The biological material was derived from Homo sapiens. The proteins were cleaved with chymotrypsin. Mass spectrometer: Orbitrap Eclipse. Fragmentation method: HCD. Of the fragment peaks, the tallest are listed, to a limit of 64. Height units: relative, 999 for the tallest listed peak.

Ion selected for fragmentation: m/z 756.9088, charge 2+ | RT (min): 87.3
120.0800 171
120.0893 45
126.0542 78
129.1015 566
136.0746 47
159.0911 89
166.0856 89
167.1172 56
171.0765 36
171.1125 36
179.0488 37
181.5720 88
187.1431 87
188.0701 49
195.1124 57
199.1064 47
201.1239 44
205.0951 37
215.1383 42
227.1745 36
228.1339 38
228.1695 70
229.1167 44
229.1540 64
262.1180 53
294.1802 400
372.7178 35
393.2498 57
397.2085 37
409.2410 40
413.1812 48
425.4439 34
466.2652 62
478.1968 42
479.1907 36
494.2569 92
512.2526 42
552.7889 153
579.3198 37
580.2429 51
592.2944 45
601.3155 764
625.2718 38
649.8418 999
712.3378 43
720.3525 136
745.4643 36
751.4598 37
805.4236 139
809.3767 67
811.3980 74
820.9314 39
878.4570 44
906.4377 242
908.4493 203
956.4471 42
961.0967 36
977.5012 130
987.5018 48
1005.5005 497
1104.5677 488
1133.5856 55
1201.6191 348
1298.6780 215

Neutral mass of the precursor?
Applying (m/z − 1.00728) × 2 yields 1511.803 Da.

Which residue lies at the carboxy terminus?
F = phenylalanine.

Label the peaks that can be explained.
166.0856 y1
294.1802 y2
393.2498 y3
579.3198 y4
805.4236 y6
1104.5677 y9
552.7889 y9 2+
1201.6191 y10
601.3155 y10 2+
1298.6780 y11
649.8418 y11 2+
215.1383 b2
409.2410 b4
187.1431 a2
167.1172 internal PP-CO
171.1125 internal TP-CO
195.1124 internal PP
199.1064 internal TP
228.1695 internal VK
397.2085 internal PPTT
413.1812 internal PEW
494.2569 internal PPPTT
512.2526 internal PEWV
120.0800 imm(F)
159.0911 imm(W)

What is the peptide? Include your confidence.
LTPPPTTPEWVKF (0.99)

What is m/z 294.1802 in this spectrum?
It is y2 at m/z 294.1802: the last 2 residues (KF), charge 1+.